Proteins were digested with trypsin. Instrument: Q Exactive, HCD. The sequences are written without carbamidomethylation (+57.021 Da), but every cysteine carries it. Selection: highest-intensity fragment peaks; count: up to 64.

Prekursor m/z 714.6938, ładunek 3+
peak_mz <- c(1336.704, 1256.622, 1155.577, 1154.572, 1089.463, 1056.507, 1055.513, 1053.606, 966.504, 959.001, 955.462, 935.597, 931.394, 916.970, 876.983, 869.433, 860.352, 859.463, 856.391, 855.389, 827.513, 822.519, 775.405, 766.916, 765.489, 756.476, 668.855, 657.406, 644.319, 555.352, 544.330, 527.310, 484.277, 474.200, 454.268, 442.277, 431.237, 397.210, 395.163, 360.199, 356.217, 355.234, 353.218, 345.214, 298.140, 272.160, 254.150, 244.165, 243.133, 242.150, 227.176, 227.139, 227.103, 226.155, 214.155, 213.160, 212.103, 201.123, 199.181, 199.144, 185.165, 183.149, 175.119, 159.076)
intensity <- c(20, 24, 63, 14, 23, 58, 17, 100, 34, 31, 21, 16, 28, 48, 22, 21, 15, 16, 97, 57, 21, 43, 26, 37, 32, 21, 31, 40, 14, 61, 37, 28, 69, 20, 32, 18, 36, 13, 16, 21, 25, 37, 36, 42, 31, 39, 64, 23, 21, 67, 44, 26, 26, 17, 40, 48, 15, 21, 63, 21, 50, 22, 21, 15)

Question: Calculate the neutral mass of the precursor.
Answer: From (m/z − 1.00728) × 3 we get 2141.060 Da.

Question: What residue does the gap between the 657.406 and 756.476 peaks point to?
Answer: Measured gap 99.070 versus residue mass 99.068: a match to valine (V).

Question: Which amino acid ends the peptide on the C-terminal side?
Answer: Residue: arginine (R).

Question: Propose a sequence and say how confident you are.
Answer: SAPKDWDM[+15.9949]AAPEAVLLAAGGR
Confidence in the match: 99%
Other candidates: -

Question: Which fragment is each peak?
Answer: y1 +R = 175.119; y4 +AGG = 360.199; y5 +A = 431.237; y7 +LL = 657.406; y8 +V = 756.476; y9 +A = 827.513; y11 +PE = 1053.606; y11++ = 527.310; b2 +SA = 159.076; b8++ = 474.200; b10 +AA = 1089.463

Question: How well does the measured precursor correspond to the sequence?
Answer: Calculated m/z 714.6931 implies an error of +0.9 ppm.

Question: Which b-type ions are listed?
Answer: b2, b8 and b10.